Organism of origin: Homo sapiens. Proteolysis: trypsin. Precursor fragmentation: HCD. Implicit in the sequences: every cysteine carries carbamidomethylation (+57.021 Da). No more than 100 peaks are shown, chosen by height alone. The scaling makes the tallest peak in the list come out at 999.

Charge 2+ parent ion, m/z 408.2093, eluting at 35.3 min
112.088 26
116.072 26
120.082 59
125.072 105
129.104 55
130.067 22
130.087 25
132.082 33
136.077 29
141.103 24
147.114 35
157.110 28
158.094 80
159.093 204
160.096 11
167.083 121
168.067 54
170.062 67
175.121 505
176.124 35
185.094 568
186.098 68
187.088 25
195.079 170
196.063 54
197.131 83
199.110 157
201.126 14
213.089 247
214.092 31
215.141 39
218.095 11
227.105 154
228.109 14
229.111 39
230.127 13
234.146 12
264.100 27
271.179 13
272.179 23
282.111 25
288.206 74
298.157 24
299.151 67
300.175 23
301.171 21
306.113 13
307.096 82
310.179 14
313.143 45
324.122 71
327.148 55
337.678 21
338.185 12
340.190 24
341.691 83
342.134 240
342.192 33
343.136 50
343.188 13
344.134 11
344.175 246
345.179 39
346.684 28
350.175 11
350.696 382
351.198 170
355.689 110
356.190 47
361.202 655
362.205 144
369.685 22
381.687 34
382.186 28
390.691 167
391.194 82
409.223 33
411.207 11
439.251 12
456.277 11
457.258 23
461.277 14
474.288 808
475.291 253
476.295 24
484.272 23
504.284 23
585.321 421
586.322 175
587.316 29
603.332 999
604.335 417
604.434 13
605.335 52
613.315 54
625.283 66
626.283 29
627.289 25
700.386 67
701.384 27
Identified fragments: y1 = 175.121 | y2 = 361.202 | y3 = 474.288 | y4 = 603.332 | y5 = 700.386 | y5++ = 350.696 | b2 = 213.089 | b3 = 342.134 | y1-H2O = 157.110 | y1-NH3 = 158.094 | y2-NH3 = 344.175 | y3-H2O = 456.277 | y3-NH3 = 457.258 | y4-H2O = 585.321 | y5-H2O++ = 341.691 | b2-H2O = 195.079 | b3-H2O = 324.122 | a2 = 185.094 | internal PE-CO = 199.110 | internal PE = 227.105 | internal IW-CO = 272.179 | internal IW = 300.175 | internal PEI = 340.190 | R-NH3 immonium = 112.088 | W immonium = 159.093 | W immonium M+1 = 160.096 | y1 M+1 = 176.124 | a2 M+1 = 186.098 | b2 M+1 = 214.092 | internal PE M+1 = 228.109 | y5-H2O++ M+1 = 342.192 | b3 M+1 = 343.136 | y2-NH3 M+1 = 345.179 | y5++ M+1 = 351.198 | y2 M+1 = 362.205 | y3 M+1 = 475.291 | y3 M+2 = 476.295 | y4-H2O M+1 = 586.322 | y4 M+1 = 604.335 | y4 M+2 = 605.335 | y5 M+1 = 701.384
Best hit: DPEIWR
Chance of being right: 98%
Alternative assignments: none close
Molecular formula: C37H54N10O11
Calculated monoisotopic mass: 814.3974 Da
Error: +8.2 ppm
Bonds covered: 5 of 5
Observed mass: 814.404 Da